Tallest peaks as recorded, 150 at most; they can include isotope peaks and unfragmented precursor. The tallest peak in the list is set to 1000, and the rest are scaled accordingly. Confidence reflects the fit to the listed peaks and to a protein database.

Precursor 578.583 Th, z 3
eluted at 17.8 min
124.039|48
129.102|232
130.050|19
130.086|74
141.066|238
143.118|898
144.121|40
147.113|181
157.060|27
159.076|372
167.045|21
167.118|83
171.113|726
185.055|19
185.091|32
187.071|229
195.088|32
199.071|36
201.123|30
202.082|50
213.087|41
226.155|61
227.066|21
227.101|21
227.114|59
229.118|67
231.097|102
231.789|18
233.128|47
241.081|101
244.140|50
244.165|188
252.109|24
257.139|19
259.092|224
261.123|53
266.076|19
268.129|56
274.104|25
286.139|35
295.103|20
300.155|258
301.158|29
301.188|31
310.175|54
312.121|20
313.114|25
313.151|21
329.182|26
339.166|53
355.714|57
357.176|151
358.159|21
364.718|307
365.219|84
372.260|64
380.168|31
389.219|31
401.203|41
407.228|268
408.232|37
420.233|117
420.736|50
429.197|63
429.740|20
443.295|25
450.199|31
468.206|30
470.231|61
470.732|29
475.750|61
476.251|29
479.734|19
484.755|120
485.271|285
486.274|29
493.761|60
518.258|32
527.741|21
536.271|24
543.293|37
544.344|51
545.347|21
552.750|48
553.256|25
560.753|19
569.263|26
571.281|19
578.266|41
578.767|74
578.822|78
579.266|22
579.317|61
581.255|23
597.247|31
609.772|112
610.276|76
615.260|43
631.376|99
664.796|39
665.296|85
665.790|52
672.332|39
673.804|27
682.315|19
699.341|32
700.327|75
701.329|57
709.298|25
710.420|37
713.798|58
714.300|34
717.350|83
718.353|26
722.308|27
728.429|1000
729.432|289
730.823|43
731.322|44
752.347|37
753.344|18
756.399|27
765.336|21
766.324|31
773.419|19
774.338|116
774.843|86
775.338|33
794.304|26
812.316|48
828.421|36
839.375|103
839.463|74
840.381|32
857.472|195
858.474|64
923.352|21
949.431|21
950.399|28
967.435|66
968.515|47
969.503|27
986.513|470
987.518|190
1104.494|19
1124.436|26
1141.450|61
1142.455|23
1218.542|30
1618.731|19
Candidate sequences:
1) GESNQGGHQSSEEPYK (99%)
Mods: none | Theoretical neutral mass: 1732.7289 Da | Protein: Uncharacterized protein (MARPO_0075s0025, A0A2R6WM17) | Protein positions: 6-21 | Protein's organism: Marchantia polymorpha
Explained peaks: 147.113 = y1, 310.175 = y2, 407.228 = y3, 536.271 = y4, 752.347 = y6, 839.375 = y7, 967.435 = y8, 1104.494 = y9, 552.750 = y9++, 581.255 = y10++, 1218.542 = y11, 609.772 = y11++, 673.804 = y12++, 730.823 = y13++, 774.338 = y14++, 187.071 = b2, 274.104 = b3, 129.102 = y1-H2O, 130.086 = y1-NH3, 389.219 = y3-H2O, 518.258 = y4-H2O, 949.431 = y8-H2O, 950.399 = y8-NH3, 664.796 = y12-H2O++, 722.308 = y13-NH3++, 765.336 = y14-H2O++, 159.076 = a2, 252.109 = internal GGH, 380.168 = internal QGGH, 408.232 = y3 isotope, 553.256 = y9++ isotope, 610.276 = y11++ isotope, 731.322 = y13++ isotope, 753.344 = y6 isotope, 774.843 = y14++ isotope, 775.338 = y14++ 2nd isotope, 840.381 = y7 isotope

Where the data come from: The sample was taken from Marchantia polymorpha. Protease: trypsin. Data were collected with HCD fragmentation on Orbitrap Exploris 480.